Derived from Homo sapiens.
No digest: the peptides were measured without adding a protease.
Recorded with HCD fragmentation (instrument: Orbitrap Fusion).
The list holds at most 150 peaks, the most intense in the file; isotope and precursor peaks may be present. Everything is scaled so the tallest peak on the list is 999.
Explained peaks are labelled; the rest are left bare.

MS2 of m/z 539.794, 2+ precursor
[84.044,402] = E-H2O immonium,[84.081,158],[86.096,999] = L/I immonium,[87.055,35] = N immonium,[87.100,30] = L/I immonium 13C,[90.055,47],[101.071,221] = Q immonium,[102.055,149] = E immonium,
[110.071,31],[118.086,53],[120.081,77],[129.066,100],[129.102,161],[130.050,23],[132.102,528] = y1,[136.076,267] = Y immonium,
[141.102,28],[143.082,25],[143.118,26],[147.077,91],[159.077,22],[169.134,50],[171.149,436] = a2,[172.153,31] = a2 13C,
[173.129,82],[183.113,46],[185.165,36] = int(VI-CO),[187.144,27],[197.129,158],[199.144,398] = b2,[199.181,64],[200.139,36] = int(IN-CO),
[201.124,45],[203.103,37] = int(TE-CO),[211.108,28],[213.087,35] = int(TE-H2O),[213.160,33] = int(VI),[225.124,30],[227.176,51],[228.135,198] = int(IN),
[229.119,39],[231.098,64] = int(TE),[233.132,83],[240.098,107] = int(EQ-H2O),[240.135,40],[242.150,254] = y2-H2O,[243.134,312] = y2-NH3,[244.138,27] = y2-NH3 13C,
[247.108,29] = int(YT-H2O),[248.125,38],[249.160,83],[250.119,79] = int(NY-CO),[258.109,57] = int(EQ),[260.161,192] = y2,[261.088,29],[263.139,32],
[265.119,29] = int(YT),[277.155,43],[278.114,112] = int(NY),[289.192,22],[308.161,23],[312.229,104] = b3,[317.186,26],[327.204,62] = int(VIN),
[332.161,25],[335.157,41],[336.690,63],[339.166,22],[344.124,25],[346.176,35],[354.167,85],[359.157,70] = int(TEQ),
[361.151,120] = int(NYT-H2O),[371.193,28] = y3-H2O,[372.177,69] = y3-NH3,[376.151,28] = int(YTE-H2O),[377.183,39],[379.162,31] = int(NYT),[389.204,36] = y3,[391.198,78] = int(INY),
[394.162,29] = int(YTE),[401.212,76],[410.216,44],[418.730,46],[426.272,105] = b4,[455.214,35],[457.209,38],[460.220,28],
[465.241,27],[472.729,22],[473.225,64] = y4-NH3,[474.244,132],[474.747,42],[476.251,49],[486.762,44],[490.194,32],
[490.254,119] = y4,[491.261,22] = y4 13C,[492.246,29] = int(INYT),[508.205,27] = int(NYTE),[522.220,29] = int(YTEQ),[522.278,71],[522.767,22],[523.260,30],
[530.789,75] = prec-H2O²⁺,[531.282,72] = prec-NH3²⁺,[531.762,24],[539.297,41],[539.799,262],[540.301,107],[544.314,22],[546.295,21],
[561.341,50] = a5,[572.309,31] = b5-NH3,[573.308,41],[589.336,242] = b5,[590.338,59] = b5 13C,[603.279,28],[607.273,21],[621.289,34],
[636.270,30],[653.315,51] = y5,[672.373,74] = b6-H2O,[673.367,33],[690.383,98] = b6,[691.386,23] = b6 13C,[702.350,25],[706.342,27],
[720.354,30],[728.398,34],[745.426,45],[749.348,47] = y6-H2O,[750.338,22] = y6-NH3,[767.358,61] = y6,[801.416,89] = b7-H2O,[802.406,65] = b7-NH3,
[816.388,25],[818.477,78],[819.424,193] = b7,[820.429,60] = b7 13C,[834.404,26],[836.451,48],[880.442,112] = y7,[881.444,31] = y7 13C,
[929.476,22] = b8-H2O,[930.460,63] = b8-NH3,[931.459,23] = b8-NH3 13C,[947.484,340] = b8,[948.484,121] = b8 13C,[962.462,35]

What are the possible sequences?
VVINYTEQL
Confidence: 99%

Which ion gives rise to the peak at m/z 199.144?
Identity of m/z 199.144: b2 - the first 2 residues (VV), charge 1+.